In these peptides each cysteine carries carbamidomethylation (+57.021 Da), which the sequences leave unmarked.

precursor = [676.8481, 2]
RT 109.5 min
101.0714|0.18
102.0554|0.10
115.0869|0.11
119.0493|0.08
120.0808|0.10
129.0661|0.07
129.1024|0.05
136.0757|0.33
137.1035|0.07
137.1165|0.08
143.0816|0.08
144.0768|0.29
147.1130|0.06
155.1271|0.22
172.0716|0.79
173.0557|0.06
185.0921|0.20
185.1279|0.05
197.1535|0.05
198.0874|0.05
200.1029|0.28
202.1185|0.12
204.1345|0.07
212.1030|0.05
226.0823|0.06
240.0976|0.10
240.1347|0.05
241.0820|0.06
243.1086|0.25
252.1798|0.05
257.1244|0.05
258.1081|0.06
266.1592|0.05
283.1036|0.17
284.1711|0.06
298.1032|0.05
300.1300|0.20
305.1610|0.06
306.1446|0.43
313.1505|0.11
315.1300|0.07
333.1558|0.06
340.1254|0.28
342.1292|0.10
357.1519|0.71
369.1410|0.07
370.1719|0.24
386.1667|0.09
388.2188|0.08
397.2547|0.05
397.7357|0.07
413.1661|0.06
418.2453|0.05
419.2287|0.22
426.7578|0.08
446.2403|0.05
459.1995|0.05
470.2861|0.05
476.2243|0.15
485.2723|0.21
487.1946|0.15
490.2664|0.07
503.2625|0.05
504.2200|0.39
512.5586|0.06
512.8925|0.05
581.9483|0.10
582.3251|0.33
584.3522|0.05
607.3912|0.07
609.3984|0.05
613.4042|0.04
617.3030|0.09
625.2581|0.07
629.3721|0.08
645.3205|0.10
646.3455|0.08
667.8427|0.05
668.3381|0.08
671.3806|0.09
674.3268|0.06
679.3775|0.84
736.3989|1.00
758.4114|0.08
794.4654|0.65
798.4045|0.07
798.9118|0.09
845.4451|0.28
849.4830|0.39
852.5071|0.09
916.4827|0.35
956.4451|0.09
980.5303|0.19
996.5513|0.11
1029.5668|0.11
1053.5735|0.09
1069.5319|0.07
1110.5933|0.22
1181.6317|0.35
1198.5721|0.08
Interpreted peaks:
101.0714 immonium Q
120.0808 immonium F
129.0661 int AG
129.1024 y1-H2O
144.0768 a1
147.1130 y1
172.0716 b1
185.0921 int PS
204.1345 y2
226.0823 b2-NH3
243.1086 b2
283.1036 b3-NH3
300.1300 b3
333.1558 int AGGF
340.1254 b4-NH3
357.1519 b4
388.2188 y4
476.2243 a5
485.2723 y5
487.1946 b5-NH3
490.2664 y10-NH3++
504.2200 b5
582.3251 y6
617.3030 b6
667.8427 precursor-H2O++
668.3381 precursor-NH3++
674.3268 b7
679.3775 y7
736.3989 y8
849.4830 y9
996.5513 y10
1053.5735 y11
1110.5933 y12
1181.6317 y13
Likeliest peptide: [Carbamyl]-QAGGFLGPPPPSGK
Estimated confidence: high, 90%
Also possible: nothing close
Formula: C61H93N17O18
Calculated monoisotopic mass: 1351.6884 Da
Intensity explained: 53%
Source protein: Calcium load-activated calcium channel (TMCO1, Q9UM00)
Residues: 224-237
Species: Homo sapiens
Residues the ladder does not order: P11-S12

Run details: Origin (species): Homo sapiens. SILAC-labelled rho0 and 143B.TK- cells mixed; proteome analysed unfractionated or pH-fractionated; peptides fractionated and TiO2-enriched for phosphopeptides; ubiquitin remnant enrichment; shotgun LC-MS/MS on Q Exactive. Experimental condition: material: cells; strain: 143B.TK- and its rho0 derivative (mixed); method: SILAC labelling, Q Exactive; silac mix: rho0 cells versus parental 143B.TK- cells. Proteolysis: trypsin. Fragmentation was carried out by HCD.